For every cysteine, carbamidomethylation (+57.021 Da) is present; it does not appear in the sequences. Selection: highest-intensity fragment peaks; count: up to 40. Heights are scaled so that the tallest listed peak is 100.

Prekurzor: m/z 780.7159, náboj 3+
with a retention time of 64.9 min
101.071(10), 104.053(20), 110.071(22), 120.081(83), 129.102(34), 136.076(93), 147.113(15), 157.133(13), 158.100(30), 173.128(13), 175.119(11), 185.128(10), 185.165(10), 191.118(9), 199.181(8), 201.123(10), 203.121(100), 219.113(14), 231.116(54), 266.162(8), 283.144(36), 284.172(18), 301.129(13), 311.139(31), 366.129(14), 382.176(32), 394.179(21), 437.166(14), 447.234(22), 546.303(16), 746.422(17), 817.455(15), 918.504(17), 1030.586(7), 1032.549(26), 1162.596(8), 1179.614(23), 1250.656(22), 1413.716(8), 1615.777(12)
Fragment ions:
mz,ion
147.11,y1
284.17,y2
447.23,y3
546.30,y4
746.42,y6
817.46,y7
918.50,y8
1032.55,y9
1179.61,y10
1250.66,y11
1413.72,y12
1615.78,y14
231.12,b2
394.18,b3
129.10,y1-H2O
266.16,y2-H2O
1162.60,y10-NH3
203.12,a2
157.13,internal AI-CO
173.13,internal IS-CO
185.13,internal AI
191.12,internal FA-CO
201.12,internal IS
219.11,internal FA
283.14,internal YF-CO
301.13,internal YH
311.14,internal YF
366.13,internal SDY
382.18,internal YFA
437.17,internal SDYA
104.05,immonium M
110.07,immonium H
120.08,immonium F
136.08,immonium Y
Possible sequences: {"MVYFAISDYAFNTASLVYHK": "99%"}
Modifications: none
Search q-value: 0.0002

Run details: The protein sample was treated with trypsin for digestion. MS/MS acquired on Q Exactive HF-X.